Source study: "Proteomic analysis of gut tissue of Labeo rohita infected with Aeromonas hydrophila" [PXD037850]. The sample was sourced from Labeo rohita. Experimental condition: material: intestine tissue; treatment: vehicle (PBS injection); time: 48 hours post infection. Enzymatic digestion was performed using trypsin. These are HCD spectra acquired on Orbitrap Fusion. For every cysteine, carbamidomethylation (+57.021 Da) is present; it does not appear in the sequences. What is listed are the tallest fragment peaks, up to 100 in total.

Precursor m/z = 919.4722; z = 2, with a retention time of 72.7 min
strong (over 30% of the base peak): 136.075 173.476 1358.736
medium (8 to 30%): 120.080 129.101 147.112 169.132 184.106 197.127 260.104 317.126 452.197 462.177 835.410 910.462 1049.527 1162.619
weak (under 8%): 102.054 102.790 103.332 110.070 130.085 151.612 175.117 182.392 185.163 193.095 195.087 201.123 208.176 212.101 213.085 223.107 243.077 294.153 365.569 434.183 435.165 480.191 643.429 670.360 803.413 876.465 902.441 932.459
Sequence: QMGYPVLTLTNTATEAK, 0.90
Elemental formula: C80H132N20O27S; Theoretical neutral mass: 1836.9292 Da; Mass error: +0.4 ppm; Share of listed intensity explained: 51%; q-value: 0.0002
Marked peaks:
102.054,imm. E
129.101,y1-H2O
130.085,y1-NH3
136.075,imm. Y
147.112,y1
169.132,internal PV-CO
197.127,internal PV
201.123,y2-NH3
243.077,b2-NH3
260.104,b2
317.126,b3
462.177,b4-H2O
480.191,b4
835.410,y8
910.462,p-H2O^2
1049.527,y10
1162.619,y11
1358.736,y13